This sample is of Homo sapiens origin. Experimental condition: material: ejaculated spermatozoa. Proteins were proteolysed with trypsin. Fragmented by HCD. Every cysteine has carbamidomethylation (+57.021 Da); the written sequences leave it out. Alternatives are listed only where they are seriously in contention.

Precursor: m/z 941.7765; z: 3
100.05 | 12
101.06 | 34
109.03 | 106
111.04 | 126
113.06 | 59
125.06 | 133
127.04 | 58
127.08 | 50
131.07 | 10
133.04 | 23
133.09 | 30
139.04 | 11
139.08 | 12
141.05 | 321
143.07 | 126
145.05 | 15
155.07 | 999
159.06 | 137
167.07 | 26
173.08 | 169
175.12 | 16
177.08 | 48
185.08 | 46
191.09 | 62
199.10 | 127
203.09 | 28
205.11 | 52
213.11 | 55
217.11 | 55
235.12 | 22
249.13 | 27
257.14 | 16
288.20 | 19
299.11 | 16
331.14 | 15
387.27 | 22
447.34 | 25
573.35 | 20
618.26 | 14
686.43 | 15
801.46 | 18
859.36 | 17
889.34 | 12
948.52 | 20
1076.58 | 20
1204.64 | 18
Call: TACLGDPGSPMMCQLQQFDLWVLR (very likely, 90%)
Chemical formula: C122H191N33O36S4
Error: +2.3 ppm
Matched intensity: 7%
Backbone bonds with an ion: 11 of 23
Taxon: Homo sapiens
Observed mass: 2822.308 Da
Explained peaks: 133.04 = immonium C(cam); 387.27 = y3; 1076.58 = y8; 948.52 = y7; 573.35 = y4; 288.20 = y2; 801.46 = y6; 1204.64 = y9; 859.36 = b9; 175.12 = y1; 686.43 = y5; 618.26 = b6